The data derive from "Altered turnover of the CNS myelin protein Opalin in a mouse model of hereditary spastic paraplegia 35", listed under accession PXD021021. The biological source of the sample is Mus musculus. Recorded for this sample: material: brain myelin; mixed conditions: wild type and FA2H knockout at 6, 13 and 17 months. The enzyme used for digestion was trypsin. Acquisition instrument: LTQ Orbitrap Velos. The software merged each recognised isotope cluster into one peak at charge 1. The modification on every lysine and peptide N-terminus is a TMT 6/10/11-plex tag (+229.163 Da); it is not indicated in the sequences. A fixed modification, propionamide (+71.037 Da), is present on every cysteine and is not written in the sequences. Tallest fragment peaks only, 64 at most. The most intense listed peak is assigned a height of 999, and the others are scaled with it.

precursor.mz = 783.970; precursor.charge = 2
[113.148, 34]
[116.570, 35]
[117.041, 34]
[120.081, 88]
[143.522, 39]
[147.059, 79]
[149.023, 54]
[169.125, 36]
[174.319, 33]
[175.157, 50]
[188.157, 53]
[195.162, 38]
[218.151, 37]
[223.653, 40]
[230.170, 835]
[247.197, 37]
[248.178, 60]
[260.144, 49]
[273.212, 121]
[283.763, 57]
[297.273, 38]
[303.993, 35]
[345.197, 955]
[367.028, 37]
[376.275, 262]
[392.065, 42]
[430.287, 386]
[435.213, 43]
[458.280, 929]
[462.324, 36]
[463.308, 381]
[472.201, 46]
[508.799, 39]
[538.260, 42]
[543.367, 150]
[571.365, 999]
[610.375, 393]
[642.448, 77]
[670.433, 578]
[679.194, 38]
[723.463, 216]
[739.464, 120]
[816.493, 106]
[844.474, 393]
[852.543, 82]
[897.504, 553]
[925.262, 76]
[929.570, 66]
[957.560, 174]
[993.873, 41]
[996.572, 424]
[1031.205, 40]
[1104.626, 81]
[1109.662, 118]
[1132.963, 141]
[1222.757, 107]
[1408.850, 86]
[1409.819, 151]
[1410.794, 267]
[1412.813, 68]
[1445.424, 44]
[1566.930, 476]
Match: DLIVCLFSK (prob. 99%)
Modifications: only the fixed ones; Molecular formula: C67[13C]8H125N13[15N]2O18S; Cleavages seen: 8 of 8; Order not fixed by the main ion series: none
Fragment annotation:
ion	m/z
y1	376.275
y2	463.308
y3	610.375
y4	723.463
y5	897.504
y6	996.572
y7	1109.662
b1	345.197
b2	458.280
b3	571.365
b4	670.433
b5	844.474
b6	957.560
b7	1104.626
a2	430.287
a3	543.367
a6	929.570
prec	1566.930
immonium F	120.081
intact tag	230.170